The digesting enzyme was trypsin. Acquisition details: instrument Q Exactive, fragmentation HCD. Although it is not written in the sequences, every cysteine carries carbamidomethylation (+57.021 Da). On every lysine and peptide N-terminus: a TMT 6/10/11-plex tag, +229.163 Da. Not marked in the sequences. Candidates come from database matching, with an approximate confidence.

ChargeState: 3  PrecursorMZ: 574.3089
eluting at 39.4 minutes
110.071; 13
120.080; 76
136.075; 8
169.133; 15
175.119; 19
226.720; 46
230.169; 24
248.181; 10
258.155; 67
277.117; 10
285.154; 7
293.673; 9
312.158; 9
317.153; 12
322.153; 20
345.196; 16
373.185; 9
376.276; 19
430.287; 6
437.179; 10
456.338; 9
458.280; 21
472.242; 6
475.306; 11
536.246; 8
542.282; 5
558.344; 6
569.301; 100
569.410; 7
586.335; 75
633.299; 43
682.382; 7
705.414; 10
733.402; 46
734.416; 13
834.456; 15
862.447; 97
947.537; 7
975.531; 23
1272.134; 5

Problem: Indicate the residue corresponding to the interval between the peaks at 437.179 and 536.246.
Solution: A gap of 99.067 fits valine (V), residue mass 99.068.

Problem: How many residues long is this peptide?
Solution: A total of 12 residues.

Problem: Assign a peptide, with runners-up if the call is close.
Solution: DLQFELIPVDM[Oxidation]R, probability 99%

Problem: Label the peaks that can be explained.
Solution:
  175.119 y1+
  322.153 y2+
  437.179 y3+
  536.246 y4+
  633.299 y5+
  317.153 y5++
  345.196 b1+
  458.280 b2+
  586.335 b3+
  733.402 b4+
  862.447 b5+
  975.531 b6+
  258.155 y2-CH4SO+
  373.185 y3-CH4SO+
  472.242 y4-CH4SO+
  569.301 y5-CH4SO+
  285.154 y5-CH4SO++
  682.382 y6-CH4SO+
  430.287 a2+
  558.344 a3+
  705.414 a4+
  834.456 a5+
  947.537 a6+
  277.117 int(FE)
  312.158 int(PVD)
  120.080 imm F
  230.169 tag ion
  734.416 b4+ isotope

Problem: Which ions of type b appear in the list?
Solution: b1, b2, b3, b4, b5 and b6.

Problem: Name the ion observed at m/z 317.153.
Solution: Identity of m/z 317.153: y5++ - the last 5 residues (PVDMR), charge 2+.